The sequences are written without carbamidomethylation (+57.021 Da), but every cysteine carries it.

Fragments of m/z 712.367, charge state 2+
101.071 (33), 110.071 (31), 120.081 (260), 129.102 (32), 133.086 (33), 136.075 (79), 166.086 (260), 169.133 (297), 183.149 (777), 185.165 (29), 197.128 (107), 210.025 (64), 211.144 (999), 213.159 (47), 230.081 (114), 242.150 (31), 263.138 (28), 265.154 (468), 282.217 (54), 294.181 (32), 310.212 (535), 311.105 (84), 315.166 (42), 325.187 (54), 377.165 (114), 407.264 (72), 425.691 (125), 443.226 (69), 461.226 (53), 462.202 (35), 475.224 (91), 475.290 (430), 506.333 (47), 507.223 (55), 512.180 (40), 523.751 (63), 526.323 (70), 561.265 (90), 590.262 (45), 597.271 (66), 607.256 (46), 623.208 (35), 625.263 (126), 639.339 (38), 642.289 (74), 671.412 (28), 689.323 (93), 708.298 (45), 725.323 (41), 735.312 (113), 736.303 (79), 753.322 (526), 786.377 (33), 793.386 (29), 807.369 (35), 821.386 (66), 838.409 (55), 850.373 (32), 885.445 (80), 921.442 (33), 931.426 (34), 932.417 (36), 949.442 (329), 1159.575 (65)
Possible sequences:
1) YM[Oxidation]SGGLQPVPIVF (near certain, 99%)
Mods: oxidation on M2; Chemical formula: C67H102N14O18S; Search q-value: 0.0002
Fragment assignments:
101.071 33 Q immonium
110.071 31 ?
120.081 260 F immonium
129.102 32 ?
133.086 33 ?
136.075 79 Y immonium
166.086 260 y1
169.133 297 ?
183.149 777 ?
185.165 29 ?
197.128 107 ?
210.025 64 ?
211.144 999 ?
213.159 47 ?
230.081 114 ?
242.150 31 ?
263.138 28 ?
265.154 468 y2
282.217 54 ?
294.181 32 PVP internal
310.212 535 VPI internal
311.105 84 b2
315.166 42 SGGL internal
325.187 54 QPV internal
377.165 114 ?
407.264 72 PVPI internal
425.691 125 ?
443.226 69 ?
461.226 53 ?
462.202 35 ?
475.224 91 ?
475.290 430 y4
506.333 47 PVPIV internal
507.223 55 ?
512.180 40 b5
523.751 63 ?
526.323 70 ?
561.265 90 b6-CH4SO
590.262 45 ?
597.271 66 a6
607.256 46 b6-H2O
623.208 35 ?
625.263 126 b6
639.339 38 ?
642.289 74 ?
671.412 28 y6
689.323 93 b7-CH4SO
708.298 45 ?
725.323 41 a7
735.312 113 b7-H2O
736.303 79 ?
753.322 526 b7
786.377 33 b8-CH4SO
793.386 29 ?
807.369 35 ?
821.386 66 ?
838.409 55 ?
850.373 32 b8
885.445 80 b9-CH4SO
921.442 33 a9
931.426 34 b9-H2O
932.417 36 b9-NH3
949.442 329 b9
1159.575 65 b11

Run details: The sample material stems from Homo sapiens. Recorded for this sample: material: prefrontal cortex, sarkosyl-insoluble filament extract; clinical group: FTLD-TDP type C; extract: sarkosyl-insoluble, chymotrypsin digest; fraction: 2. Protease: chymotrypsin. Run on Q Exactive Plus, fragmented with HCD.